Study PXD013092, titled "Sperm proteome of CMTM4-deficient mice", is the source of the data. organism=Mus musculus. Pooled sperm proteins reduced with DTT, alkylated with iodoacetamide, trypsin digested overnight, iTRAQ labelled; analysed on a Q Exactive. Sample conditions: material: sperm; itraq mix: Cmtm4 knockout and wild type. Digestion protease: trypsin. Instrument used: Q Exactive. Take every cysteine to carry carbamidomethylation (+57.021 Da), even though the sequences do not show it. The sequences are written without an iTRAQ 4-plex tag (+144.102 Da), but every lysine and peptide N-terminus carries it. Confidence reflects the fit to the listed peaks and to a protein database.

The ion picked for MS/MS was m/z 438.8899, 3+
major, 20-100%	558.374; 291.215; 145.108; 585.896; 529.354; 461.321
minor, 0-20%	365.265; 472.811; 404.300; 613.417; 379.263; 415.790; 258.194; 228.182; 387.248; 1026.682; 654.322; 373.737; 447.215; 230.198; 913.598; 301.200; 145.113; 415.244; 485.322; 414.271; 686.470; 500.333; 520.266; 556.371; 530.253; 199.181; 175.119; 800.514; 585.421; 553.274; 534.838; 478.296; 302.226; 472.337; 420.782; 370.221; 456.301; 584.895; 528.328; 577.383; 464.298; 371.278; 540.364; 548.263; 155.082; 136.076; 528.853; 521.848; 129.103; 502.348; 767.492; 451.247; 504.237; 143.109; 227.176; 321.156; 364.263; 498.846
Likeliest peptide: MGNTLTSQYR
ID confidence: fairly high
Modifications: only the fixed ones; Theoretical neutral mass: 1313.6520 Da; Mass error: -3.1 ppm; Matched intensity: 13%; Bonds covered: 6 of 9; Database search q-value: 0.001; Neutral mass: 1313.648 Da
Identified fragments: [(136.08, "Imm-Y"), (145.11, "tag ion"), (175.12, "y1"), (321.16, "y2-NH3"), (447.22, "b3"), (520.27, "y9++"), (530.25, "b4-H2O"), (548.26, "b4"), (553.27, "y4"), (654.32, "y5")]